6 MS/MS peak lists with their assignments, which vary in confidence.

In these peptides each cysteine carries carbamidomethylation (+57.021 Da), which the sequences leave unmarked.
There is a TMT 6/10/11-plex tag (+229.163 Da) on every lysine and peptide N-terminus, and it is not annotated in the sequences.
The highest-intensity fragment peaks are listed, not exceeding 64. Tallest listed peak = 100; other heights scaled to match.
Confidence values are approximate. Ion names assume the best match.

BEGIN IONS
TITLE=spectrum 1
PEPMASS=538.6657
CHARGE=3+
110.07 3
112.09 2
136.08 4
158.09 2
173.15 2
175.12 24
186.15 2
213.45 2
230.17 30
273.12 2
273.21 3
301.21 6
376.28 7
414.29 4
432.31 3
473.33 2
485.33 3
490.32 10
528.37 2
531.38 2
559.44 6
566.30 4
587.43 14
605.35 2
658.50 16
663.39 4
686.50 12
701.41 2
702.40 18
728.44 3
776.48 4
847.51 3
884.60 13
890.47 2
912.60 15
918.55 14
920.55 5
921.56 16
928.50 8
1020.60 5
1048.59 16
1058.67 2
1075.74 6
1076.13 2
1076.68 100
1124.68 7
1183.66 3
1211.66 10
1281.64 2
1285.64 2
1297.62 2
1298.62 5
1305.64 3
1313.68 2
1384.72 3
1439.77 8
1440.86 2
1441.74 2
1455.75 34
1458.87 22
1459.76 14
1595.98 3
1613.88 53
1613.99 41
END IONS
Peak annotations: 376.28 (y1); 490.32 (y2); 605.35 (y3); 702.40 (y4); 928.50 (y6); 587.43 (b1); 686.50 (b2); 912.60 (b4); 1124.68 (b6); 559.44 (a1); 658.50 (a2); 884.60 (a4); 1613.99 (prec); 230.17 (whole tag)
Best candidate: KVPEPDNK (99%)
Order not fixed by the main ion series: P3-E4

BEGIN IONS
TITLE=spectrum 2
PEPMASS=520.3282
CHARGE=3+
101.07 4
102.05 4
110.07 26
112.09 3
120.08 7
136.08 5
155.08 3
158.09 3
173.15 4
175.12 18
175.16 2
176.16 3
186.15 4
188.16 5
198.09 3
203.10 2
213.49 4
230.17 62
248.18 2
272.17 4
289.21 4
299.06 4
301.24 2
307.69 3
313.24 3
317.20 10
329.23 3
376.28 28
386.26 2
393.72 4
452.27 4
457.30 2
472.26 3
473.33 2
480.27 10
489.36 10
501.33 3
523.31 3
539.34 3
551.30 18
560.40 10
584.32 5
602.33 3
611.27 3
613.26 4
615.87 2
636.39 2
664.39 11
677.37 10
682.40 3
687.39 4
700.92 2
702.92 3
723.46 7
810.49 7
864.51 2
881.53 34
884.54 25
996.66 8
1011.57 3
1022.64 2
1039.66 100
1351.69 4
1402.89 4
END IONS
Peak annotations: 175.12 (y1); 615.87 (y8++); 329.23 (b1); 457.30 (b2); 687.39 (b4); 158.09 (y1-NH3); 881.53 (b6-H2O); 301.24 (a1); 101.07 (immonium Q); 102.05 (immonium E); 112.09 (immonium R-NH3); 230.17 (whole tag)
Best candidate: VQTEVLQKR (60%); or VQDLTQKLR (20%); or another sequence or form (20%)

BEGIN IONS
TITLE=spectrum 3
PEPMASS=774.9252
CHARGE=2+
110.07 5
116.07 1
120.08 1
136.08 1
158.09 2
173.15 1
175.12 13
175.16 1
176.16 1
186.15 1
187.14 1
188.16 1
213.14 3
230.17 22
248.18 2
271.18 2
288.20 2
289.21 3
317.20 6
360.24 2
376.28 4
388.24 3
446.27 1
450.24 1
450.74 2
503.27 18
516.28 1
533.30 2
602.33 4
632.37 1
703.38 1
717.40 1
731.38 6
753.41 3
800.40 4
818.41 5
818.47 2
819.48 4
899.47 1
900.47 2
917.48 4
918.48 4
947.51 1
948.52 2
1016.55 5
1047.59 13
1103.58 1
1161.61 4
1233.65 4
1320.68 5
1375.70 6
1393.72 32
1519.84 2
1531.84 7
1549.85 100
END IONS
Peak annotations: 175.12 (y1); 288.20 (y2); 446.27 (y4); 533.30 (y5); 632.37 (y6); 818.47 (y8); 947.51 (y9); 1161.61 (y11); 317.20 (b1); 388.24 (b2); 503.27 (b3); 602.33 (b4); 731.38 (b5); 818.41 (b6); 917.48 (b7); 1016.55 (b8); 1103.58 (b9); 158.09 (y1-NH3); 271.18 (y2-NH3); 516.28 (y5-NH3); 800.40 (b6-H2O); 899.47 (b7-H2O); 289.21 (a1); 360.24 (a2); 703.38 (a5); 230.17 (whole tag); 918.48 (b7 isotope)
Best candidate: SADVESVVSGTLR (99%)
Order not fixed by the main ion series: G10-T11

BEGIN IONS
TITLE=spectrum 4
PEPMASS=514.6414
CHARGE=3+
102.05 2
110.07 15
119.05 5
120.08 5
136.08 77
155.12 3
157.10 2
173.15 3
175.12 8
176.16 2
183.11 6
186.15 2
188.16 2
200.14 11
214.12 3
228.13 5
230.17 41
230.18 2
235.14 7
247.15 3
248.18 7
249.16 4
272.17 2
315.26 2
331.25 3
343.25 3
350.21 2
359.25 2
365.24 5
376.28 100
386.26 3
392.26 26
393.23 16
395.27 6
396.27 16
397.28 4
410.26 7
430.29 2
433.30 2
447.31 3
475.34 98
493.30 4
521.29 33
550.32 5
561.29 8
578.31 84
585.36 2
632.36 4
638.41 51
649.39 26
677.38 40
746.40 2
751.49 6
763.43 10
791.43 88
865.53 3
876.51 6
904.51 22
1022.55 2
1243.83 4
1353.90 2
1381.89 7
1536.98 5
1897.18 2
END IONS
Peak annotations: 376.28 (y1); 475.34 (y2); 638.41 (y3); 751.49 (y4); 865.53 (y5); 393.23 (b1); 521.29 (b2); 578.31 (b3); 677.38 (b4); 791.43 (b5); 904.51 (b6); 359.25 (y1-NH3); 561.29 (b3-NH3); 365.24 (a1); 493.30 (a2); 550.32 (a3); 649.39 (a4); 763.43 (a5); 876.51 (a6); 157.10 (internal GV); 200.14 (internal NL-CO); 214.12 (internal VN); 228.13 (internal NL); 136.08 (immonium Y); 230.17 (whole tag)
Best candidate: YQGVNLYVK (99%)
Order not fixed by the main ion series: none

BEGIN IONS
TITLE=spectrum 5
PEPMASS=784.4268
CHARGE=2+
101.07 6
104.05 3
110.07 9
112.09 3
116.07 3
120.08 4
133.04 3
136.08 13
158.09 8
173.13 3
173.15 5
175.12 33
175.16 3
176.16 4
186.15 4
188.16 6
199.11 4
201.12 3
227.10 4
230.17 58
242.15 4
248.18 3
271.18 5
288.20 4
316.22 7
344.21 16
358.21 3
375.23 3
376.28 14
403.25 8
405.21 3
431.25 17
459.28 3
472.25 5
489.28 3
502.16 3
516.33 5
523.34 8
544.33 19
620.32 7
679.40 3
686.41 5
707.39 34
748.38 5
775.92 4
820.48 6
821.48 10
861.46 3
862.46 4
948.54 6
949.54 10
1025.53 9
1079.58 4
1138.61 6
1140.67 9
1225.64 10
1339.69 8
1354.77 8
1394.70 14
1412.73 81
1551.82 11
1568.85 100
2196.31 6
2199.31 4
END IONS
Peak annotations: 175.12 (y1); 288.20 (y2); 375.23 (y3); 489.28 (y4); 620.32 (y5); 748.38 (y6); 861.46 (y7); 344.21 (b1); 431.25 (b2); 544.33 (b3); 707.39 (b4); 820.48 (b5); 948.54 (b6); 1079.58 (b7); 158.09 (y1-NH3); 271.18 (y2-NH3); 358.21 (y3-NH3); 472.25 (y4-NH3); 316.22 (a1); 403.25 (a2); 516.33 (a3); 679.40 (a4); 405.21 (internal YLQ); 101.07 (immonium Q); 104.05 (immonium M); 112.09 (immonium R-NH3); 136.08 (immonium Y); 230.17 (whole tag)
Best candidate: NSLYLQMNSLR (98%)
Order not fixed by the main ion series: none

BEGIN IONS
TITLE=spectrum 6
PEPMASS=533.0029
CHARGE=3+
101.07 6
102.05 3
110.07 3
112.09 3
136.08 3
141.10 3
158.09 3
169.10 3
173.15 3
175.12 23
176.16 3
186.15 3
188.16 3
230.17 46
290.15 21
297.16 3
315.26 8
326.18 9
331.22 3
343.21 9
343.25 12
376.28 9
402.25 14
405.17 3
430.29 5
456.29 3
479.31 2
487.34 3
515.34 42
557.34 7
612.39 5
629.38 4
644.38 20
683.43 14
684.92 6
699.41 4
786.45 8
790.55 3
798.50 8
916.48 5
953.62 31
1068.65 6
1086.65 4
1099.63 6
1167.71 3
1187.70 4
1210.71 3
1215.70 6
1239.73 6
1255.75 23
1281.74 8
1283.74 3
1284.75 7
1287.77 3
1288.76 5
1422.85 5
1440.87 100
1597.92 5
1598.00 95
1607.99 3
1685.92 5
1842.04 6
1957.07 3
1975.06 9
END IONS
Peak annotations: 376.28 (y1); 790.55 (y3); 953.62 (y4); 1068.65 (y5); 1167.71 (y6); 343.25 (b1); 430.29 (b2); 644.38 (b4); 315.26 (a1); 136.08 (immonium Y); 230.17 (whole tag)
Best candidate: LSVDYGKK (90%)
Order not fixed by the main ion series: G6-K7

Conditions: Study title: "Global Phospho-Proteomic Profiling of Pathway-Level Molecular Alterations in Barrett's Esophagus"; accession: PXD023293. Source organism: Homo sapiens. Digested with trypsin. Which instrument? Q Exactive HF-X. Note that fragments of known charge are reported as if singly charged.